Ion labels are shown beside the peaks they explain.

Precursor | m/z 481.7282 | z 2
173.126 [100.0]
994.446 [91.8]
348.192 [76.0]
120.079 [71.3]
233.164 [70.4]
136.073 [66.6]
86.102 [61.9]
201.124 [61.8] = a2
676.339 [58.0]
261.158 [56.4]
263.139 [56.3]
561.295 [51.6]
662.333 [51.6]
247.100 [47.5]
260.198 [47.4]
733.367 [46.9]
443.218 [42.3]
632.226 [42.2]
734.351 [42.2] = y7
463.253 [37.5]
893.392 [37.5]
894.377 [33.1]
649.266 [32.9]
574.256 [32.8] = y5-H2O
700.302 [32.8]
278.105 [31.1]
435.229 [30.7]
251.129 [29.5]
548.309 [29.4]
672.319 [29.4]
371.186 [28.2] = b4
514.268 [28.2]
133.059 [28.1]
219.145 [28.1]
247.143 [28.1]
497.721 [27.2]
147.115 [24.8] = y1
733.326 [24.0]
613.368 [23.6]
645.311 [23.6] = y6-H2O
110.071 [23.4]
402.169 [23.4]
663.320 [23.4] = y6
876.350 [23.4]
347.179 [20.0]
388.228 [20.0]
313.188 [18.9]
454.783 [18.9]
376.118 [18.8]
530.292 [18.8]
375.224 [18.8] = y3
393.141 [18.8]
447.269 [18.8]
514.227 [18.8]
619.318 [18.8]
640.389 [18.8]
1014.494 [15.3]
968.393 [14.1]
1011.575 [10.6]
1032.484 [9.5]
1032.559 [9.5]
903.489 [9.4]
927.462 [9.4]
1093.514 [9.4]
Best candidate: LDAAC(cam)GIDK
Probability: 0.75
Also possible: none found
Neutral mass: 961.442 Da

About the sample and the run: Species: Homo sapiens. The sample: material: induced pluripotent stem cells; strain: 32R1-P32. Proteins were cut into peptides with trypsin. Instrument = TripleTOF 5600.